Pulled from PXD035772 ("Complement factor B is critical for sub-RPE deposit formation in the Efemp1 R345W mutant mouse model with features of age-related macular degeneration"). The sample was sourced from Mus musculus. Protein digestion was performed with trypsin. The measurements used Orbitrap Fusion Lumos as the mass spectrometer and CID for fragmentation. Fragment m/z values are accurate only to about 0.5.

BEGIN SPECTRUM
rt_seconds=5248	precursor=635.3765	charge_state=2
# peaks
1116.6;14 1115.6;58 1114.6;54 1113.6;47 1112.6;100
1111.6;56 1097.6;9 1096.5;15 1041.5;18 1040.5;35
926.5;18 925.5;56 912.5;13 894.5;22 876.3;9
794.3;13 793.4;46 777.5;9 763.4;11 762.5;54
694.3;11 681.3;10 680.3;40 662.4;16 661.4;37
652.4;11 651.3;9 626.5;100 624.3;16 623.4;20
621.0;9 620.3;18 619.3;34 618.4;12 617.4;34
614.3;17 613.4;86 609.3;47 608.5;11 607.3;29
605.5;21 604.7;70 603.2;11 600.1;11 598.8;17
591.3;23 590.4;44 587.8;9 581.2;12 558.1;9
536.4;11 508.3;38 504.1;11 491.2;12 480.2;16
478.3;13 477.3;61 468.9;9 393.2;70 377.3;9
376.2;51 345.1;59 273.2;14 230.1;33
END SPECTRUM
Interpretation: (tmt)-DYTALTK(tmt) (confidence 99%)
Calculated monoisotopic mass: 1268.7382 Da | Precursor error: +0.2 ppm | Share of listed intensity explained: 41% | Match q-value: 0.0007 | Taxon: Mus musculus | Observed mass: 1268.738 Da | Order taken from the database: none
Labelled peaks: 376.2 y1 +K(tmt), 477.3 y2 +T, 590.4 y3 +L, 661.4 y4 +A, 762.5 y5 +T, 925.5 y6 +Y, 345.1 b1 +(tmt)-D, 508.3 b2 +Y, 609.3 b3 +T, 680.3 b4 +A, 793.4 b5 +L, 894.5 b6 +T, 480.2 a2, 626.5 p-H2O++, 377.3 y1 isotope, 478.3 y2 isotope, 662.4 y4 isotope, 681.3 b4 isotope, 763.4 y5 isotope, 794.3 b5 isotope, 926.5 y6 isotope